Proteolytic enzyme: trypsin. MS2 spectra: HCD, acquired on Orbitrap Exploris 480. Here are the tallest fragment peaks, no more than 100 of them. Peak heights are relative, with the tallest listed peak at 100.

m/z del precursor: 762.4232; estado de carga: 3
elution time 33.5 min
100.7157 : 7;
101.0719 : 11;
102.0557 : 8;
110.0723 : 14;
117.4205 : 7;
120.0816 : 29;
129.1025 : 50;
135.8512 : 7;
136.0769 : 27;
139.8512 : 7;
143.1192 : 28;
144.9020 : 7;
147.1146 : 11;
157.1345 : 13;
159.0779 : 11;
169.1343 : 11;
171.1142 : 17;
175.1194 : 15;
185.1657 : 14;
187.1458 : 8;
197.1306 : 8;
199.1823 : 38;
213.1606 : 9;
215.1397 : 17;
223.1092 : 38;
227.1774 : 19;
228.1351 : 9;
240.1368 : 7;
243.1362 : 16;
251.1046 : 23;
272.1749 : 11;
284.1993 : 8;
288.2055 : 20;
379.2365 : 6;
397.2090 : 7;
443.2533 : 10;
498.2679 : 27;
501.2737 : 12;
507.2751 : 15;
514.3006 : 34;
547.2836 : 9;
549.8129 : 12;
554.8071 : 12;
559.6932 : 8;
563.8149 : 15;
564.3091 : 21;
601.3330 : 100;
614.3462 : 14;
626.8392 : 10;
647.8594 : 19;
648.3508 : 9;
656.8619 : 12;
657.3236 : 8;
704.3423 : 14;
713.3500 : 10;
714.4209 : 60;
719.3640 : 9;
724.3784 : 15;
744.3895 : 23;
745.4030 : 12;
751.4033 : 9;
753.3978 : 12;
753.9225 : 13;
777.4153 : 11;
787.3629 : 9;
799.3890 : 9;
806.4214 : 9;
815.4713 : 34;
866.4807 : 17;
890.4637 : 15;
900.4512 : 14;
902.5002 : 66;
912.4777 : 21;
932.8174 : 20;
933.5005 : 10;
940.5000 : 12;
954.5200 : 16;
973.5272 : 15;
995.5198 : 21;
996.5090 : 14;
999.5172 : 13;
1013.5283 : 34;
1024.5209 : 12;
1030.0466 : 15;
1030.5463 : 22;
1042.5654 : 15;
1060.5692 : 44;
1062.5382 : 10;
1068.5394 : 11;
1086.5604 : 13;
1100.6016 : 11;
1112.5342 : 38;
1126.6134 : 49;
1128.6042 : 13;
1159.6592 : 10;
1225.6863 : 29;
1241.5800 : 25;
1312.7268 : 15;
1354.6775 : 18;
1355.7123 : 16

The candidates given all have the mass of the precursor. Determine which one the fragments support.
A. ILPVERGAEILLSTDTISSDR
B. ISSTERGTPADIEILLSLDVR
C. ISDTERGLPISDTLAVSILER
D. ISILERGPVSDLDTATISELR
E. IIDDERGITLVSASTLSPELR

E, that is, IIDDERGITLVSASTLSPELR.

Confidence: firm, 99%
Identified fragments: 102.0557 imm E, 143.1192 int(GI-CO), 159.0779 int(SA), 171.1142 int(GI), 175.1194 y1, 185.1657 int(LV-CO), 187.1458 int(IT-CO), 197.1306 int(IT-H2O), 199.1823 a2, 213.1606 int(LV), 215.1397 int(IT), 227.1774 b2, 243.1362 int(EL), 288.2055 y2, 498.2679 b9-H2O 2+, 507.2751 b9 2+, 514.3006 y4, 554.8071 b10-H2O 2+, 563.8149 b10 2+, 601.3330 y5, 647.8594 b12-H2O 2+, 648.3508 b12-NH3 2+, 656.8619 b12 2+, 714.4209 y6, 724.3784 b6-H2O, 777.4153 b15-H2O 2+, 799.3890 b7, 815.4713 y7, 902.5002 y8, 912.4777 b8, 973.5272 y9, 995.5198 b9-H2O, 996.5090 b9-NH3, 999.5172 b19 2+, 1013.5283 b9, 1030.0466 y19 2+, 1030.5463 y19 2+ isotope, 1042.5654 y10-H2O, 1060.5692 y10, 1086.5604 y20 2+, 1126.6134 b10, 1159.6592 y11, 1225.6863 b11, 1312.7268 b12